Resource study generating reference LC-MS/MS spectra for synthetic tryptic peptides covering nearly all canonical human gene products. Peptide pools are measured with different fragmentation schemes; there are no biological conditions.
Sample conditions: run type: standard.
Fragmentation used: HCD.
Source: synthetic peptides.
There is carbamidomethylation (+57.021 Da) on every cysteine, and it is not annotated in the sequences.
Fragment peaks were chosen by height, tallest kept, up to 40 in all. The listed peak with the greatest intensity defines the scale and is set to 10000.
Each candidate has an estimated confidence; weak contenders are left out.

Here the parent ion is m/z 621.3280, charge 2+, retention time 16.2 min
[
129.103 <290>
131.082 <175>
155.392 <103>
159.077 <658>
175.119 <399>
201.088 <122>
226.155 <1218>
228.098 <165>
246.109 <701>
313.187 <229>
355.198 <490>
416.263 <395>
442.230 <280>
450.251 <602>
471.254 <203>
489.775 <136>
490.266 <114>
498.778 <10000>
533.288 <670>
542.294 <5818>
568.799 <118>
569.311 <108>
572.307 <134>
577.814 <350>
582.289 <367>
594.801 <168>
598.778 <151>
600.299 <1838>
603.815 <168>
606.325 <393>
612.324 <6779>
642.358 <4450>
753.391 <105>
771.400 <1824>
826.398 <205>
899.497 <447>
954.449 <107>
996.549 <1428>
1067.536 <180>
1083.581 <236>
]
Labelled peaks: y1 +R = 175.12, y3 +QL = 416.26, y5 +PE = 642.36, y6 +E = 771.40, y7 +K = 899.50, y7 2+ = 450.25, y8 +P = 996.55, y8 2+ = 498.78, y9 +S = 1083.58, y9 2+ = 542.29, y10 2+ +A = 577.81, b2 +SA = 159.08, b3 +S = 246.11, b5 +PK = 471.25, b6 +E = 600.30, b8 +PE = 826.40, b9 +Q = 954.45, b10 +L = 1067.54, y6-H2O = 753.39, y8-H2O 2+ = 489.78, y8-NH3 2+ = 490.27, y9-H2O 2+ = 533.29, b3-H2O = 228.10, b6-H2O = 582.29, a2 = 131.08, a6 = 572.31, precursor-H2O 2+ = 612.32, internal PK = 226.16, internal SPK = 313.19, internal PKE = 355.20, internal SPKE = 442.23
Shortlist: {"SASPKEPEQLR": "confident"}
Modifications: none | Calculated mass: 1240.6412 Da | Precursor mass error: +0.2 ppm | Cleavages seen: 9 of 10 | Measured neutral mass: 1240.641 Da | Stretches of unproven order: P7-E8